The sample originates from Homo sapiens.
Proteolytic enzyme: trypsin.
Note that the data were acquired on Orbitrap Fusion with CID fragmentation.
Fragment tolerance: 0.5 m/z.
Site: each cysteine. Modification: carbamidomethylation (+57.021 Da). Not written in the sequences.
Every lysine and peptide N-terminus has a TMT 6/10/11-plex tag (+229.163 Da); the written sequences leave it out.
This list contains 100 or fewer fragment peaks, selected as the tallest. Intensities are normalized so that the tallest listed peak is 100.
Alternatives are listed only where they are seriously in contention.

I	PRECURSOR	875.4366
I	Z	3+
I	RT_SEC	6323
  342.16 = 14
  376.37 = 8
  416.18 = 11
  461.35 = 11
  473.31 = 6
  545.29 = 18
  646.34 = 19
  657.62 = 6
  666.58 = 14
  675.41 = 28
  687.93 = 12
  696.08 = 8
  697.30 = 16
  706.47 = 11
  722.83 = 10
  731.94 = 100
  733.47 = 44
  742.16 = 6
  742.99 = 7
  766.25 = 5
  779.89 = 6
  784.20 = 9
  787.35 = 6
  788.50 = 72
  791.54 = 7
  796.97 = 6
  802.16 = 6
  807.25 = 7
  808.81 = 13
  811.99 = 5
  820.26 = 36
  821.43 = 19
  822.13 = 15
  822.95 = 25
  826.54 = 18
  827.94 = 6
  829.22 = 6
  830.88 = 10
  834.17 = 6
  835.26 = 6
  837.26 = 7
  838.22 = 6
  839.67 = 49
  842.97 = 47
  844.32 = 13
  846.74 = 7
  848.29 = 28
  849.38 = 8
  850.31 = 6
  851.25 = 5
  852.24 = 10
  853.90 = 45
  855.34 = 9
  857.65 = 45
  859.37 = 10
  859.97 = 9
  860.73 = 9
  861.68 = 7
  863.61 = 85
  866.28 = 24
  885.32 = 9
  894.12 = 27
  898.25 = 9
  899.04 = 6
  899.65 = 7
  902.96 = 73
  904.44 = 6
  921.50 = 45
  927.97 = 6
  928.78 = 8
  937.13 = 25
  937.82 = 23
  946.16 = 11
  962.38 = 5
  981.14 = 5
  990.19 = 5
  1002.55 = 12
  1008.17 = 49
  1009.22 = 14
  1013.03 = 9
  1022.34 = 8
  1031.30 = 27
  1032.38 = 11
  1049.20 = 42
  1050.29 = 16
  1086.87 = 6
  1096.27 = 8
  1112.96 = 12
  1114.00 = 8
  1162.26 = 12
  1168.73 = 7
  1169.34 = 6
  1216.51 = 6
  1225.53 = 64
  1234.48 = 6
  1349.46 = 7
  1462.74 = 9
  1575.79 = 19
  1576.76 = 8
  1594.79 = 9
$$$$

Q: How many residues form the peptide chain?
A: Residues: 21.

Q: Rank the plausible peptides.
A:
* M(ox)LSETSNPEDLIQTSSTEQLR: 99%

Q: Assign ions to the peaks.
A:
731.94 b11^2+
902.96 b14^2+
788.50 b12^2+
1225.53 b20^2+
1008.17 b7
921.50 y8
733.47 y6
1049.20 y9
820.26 y7
675.41 b10^2+
894.12 b14-H2O^2+ or b6
866.28 y15^2+ or a6
1575.79 b12
646.34 y5
821.43 y7 isotope
545.29 y4
1050.29 y9 isotope
1009.22 b7 isotope
808.81 y14^2+
461.35 y8^2+
416.18 y3
706.47 b4
852.24 b13^2+
722.83 b11-H2O^2+
1462.74 b11
1576.76 b12 isotope
696.08 y12^2+
807.25 b5
1349.46 b10
1234.48 b9
904.44 y8-NH3
981.14 b16-H2O^2+

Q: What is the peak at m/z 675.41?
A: The ion observed at m/z 675.41 is b10^2+. It represents the first 10 residues (MLSETSNPED), charge 2+.

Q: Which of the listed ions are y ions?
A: y3, y4, y5, y6, y7, y8, y9, y12 and y14.